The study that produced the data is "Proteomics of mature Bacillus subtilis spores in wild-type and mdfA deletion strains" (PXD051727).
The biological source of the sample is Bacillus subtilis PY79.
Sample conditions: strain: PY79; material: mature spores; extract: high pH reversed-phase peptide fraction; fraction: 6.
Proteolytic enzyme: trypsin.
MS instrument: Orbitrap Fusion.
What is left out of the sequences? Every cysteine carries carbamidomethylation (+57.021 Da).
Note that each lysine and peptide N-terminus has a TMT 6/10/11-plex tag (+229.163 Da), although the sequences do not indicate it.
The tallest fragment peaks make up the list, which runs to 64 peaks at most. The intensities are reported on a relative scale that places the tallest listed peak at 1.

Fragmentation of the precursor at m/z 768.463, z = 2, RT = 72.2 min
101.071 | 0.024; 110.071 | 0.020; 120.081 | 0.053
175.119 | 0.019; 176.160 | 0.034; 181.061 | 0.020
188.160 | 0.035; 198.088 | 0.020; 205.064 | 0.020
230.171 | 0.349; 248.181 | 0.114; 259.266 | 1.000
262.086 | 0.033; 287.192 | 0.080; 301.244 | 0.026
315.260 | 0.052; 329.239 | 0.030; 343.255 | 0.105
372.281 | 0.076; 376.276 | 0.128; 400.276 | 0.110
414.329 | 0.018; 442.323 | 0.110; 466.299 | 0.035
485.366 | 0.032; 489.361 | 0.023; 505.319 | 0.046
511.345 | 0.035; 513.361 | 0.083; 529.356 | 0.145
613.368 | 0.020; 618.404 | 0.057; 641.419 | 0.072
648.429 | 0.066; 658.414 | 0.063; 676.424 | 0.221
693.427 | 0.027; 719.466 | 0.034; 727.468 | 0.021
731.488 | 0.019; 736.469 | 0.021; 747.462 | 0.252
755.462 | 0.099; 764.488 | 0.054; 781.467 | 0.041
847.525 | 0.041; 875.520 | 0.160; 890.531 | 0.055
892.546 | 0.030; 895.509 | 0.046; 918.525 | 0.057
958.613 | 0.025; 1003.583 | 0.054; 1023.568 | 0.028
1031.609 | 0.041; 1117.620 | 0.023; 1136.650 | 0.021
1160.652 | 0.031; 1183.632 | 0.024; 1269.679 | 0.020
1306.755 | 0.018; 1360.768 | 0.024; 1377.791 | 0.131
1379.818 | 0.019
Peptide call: GLLQNYLEK (confidence 99%)
Elemental formula: C65[13C]8H120N14[15N]2O19 | Matched intensity: 31% | Bonds covered: 8 of 8 | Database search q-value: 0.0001 | Protein's organism: Bacillus subtilis | Precursor neutral mass: 1534.911 Da | Residues whose order the peaks leave open: none
Annotated peaks: 376.276 y1; 505.319 y2; 618.404 y3; 781.467 y4; 895.509 y5; 1023.568 y6; 1136.650 y7; 287.192 b1; 400.276 b2; 513.361 b3; 641.419 b4; 755.462 b5; 918.525 b6; 1031.609 b7; 1160.652 b8; 372.281 a2; 485.366 a3; 727.468 a5; 890.531 a6; 101.071 Q immonium; 230.171 cleaved tag